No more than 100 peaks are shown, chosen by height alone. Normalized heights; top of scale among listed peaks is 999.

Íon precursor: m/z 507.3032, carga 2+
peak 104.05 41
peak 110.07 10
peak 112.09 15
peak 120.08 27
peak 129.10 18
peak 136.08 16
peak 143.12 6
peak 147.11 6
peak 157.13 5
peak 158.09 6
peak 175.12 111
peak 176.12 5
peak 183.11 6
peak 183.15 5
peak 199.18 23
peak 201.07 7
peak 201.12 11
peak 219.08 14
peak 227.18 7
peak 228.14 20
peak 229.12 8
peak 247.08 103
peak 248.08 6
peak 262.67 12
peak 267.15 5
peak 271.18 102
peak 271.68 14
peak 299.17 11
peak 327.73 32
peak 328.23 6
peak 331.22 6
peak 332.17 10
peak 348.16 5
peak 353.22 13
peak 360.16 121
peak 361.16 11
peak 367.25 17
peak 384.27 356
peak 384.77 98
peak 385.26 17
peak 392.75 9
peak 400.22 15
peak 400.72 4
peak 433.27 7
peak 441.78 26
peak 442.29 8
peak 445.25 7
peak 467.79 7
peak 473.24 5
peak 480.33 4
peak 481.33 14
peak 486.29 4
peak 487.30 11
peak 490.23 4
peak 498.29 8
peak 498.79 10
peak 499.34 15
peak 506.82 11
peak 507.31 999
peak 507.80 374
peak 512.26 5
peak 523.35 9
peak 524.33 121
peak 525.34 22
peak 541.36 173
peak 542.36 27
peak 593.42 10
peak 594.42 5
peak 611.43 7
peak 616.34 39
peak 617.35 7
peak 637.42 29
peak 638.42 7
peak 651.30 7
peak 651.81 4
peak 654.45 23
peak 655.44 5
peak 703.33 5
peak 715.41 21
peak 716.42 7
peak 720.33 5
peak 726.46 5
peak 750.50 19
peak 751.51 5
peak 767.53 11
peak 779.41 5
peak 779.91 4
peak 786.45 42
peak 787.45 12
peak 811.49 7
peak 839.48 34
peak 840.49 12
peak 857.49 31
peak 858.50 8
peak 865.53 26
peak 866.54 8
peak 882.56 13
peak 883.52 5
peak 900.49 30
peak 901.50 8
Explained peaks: 175.12: y1; 331.22: y2; 541.36: y4; 271.18: y4++; 654.45: y5; 327.73: y5++; 767.53: y6; 384.27: y6++; 882.56: y7; 441.78: y7++; 247.08: b2; 360.16: b3; 473.24: b4; 839.48: b7; 158.09: y1-NH3; 523.35: y4-H2O; 524.33: y4-NH3; 262.67: y4-NH3++; 637.42: y5-NH3; 750.50: y6-NH3; 865.53: y7-NH3; 433.27: y7-NH3++; 219.08: a2; 332.17: a3; 445.25: a4; 811.49: a7; 498.79: p-NH3++; 199.18: int(LL-CO); 201.12: int(DL-CO); 227.18: int(LL); 229.12: int(DL); 367.25: int(PIR); 480.33: int(LPIR); 104.05: immonium M; 112.09: immonium R-NH3; 176.12: y1 iso1; 248.08: b2 iso1; 271.68: y4++ iso1; 328.23: y5++ iso1; 361.16: b3 iso1; 384.77: y6++ iso1; 442.29: y7++ iso1; 525.34: y4-NH3 iso1; 542.36: y4 iso1; 638.42: y5-NH3 iso1; 751.51: y6-NH3 iso1; 840.49: b7 iso1; 866.54: y7-NH3 iso1
What it could be:
* MDLLPIRR | firm
Formula: C44H80N14O11S
Calculated monoisotopic mass: 1012.5852 Da
Error: +6.6 ppm
Protein match: IMP cyclohydrolase, putative (DVU_3235, Q726C1)
Taxon: Nitratidesulfovibrio vulgaris
Order not shown by the fragments: P5-I6

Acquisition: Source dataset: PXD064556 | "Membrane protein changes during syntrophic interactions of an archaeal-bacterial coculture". Species in the dataset: Nitratidesulfovibrio vulgaris str. Hildenborough and Methanococcus maripaludis S2. Conditions of this sample: material: whole cells; medium: CCMA medium, anaerobic, 37 °C; time: stationary phase. Cleaved with trypsin. The instrument in this experiment was Orbitrap Exploris 480; ions were fragmented by HCD.